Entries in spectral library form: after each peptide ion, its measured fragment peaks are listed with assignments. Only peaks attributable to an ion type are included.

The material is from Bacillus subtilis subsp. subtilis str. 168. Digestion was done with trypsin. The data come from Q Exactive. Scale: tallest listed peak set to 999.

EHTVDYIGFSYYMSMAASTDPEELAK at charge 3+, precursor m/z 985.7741
104.053	154	Imm-M
110.071	30	Imm-H
120.081	283	Imm-F
129.102	70	y(1)-H2O
130.087	66	y(1)-NH3
136.076	999	Imm-Y
143.081	30	int AA
147.113	126	y(1)
191.085	33	int MS-CO
199.108	29	int PE-CO
219.080	67	int MS
227.102	46	int PE
267.111	38	b(2)
274.120	44	int MAA
292.130	541	int GFS
331.232	52	y(3)
356.145	90	int PEE
405.212	94	int IGFS
469.228	31	int PEEL
582.250	43	b(5)
686.372	525	y(6)
727.314	50	b(6)-H2O
745.319	82	b(6)
801.399	81	y(7)
858.399	141	b(7)
902.452	45	y(8)
915.426	32	b(8)
989.484	187	y(9)
1060.508	184	y(10)
1062.504	69	b(9)
1131.551	297	y(11)
1262.580	36	y(12)
1349.609	58	y(13)
Probability: 99%